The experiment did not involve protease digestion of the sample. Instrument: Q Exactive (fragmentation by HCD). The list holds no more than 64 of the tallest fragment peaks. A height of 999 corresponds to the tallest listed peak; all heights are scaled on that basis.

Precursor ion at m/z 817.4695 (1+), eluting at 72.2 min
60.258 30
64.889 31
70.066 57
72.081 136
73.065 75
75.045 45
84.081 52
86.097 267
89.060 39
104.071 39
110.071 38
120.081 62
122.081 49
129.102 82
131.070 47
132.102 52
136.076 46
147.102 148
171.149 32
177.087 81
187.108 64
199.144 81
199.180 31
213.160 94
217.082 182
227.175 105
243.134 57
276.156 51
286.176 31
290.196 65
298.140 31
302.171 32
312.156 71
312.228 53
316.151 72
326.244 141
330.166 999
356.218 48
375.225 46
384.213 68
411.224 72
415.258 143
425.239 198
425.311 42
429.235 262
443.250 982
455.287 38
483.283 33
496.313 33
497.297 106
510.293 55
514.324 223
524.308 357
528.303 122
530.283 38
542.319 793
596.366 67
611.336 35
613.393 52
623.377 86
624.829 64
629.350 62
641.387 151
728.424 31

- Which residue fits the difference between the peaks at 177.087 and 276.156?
  Gap of 99.069 observed, consistent with residue mass 99.068 for valine (V).

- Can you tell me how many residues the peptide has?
  It contains 8 residues.

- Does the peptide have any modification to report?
  Negative.

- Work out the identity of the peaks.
  y2	177.087
y3	276.156
y4	375.225
b2	217.082
b3	330.166
b4	443.250
b5	542.319
b6	641.387
b7	728.424
b4-18	425.239
b5-18	524.308
b6-18	623.377
a3	302.171
a4	415.258
a5	514.324
a6	613.393
VV-28 internal	171.149
VS internal	187.108
VV internal	199.144
LL-28 internal	199.180
LV internal	213.160
LL internal	227.175
EL internal	243.134
VVS internal	286.176
LVV internal	312.228
LLV internal	326.244
ELL internal	356.218
LLVV internal	425.311
ELLV internal	455.287
immonium V	72.081
immonium L/I	86.097

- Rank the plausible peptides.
  SELLVVSA, probability 99%

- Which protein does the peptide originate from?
  Nucleolar protein 14 (NOP14, P78316), residues 645 to 652.

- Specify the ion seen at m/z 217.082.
  Ion: b2. m/z: 217.082. Corresponds to the first 2 residues (SE), charge 1+.